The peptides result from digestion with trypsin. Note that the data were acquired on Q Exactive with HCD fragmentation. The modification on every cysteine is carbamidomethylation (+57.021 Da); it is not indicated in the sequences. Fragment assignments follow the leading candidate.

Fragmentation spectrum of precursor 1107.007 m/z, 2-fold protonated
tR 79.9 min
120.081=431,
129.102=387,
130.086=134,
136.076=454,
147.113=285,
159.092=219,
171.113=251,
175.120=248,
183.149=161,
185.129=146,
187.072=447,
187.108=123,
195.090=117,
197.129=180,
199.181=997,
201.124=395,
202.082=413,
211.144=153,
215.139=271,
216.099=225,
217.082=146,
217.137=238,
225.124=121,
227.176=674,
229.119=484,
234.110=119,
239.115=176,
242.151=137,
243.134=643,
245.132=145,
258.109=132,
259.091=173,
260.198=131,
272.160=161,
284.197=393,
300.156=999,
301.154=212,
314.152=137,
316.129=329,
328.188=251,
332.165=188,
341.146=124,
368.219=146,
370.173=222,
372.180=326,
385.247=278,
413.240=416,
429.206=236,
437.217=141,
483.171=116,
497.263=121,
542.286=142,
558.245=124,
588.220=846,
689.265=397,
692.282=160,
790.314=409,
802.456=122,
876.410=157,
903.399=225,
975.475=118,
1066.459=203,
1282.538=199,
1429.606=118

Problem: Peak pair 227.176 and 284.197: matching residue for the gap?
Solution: The gap amounts to 57.021; the matching residue is glycine (G) at residue mass 57.021.

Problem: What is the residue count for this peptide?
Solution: Residue count: 19.

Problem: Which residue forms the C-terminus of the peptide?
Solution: Serine, written S.

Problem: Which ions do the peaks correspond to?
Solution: {"120.081": "F immonium", "136.076": "Y immonium", "199.181": "a2", "216.099": "y2-H2O", "217.082": "y2-NH3", "227.176": "b2", "234.110": "y2", "284.197": "b3", "300.156": "internal LGE", "372.180": "internal ELE", "385.247": "a4", "413.240": "b4", "588.220": "y5", "689.265": "y6", "790.314": "y7", "903.399": "y8", "1066.459": "y9", "1282.538": "y11", "1429.606": "y12"}

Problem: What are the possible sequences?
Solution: LLGELEEFSEYLTTHGCQS
Posterior probability: 0.99

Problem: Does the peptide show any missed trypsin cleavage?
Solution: Zero missed sites.

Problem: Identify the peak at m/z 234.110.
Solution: That's y2 at m/z 234.110, in other words the last 2 residues (QS), charge 1+.

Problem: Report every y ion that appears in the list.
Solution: y2, y5, y6, y7, y8, y9, y11 and y12.

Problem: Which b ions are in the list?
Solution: b2, b3 and b4.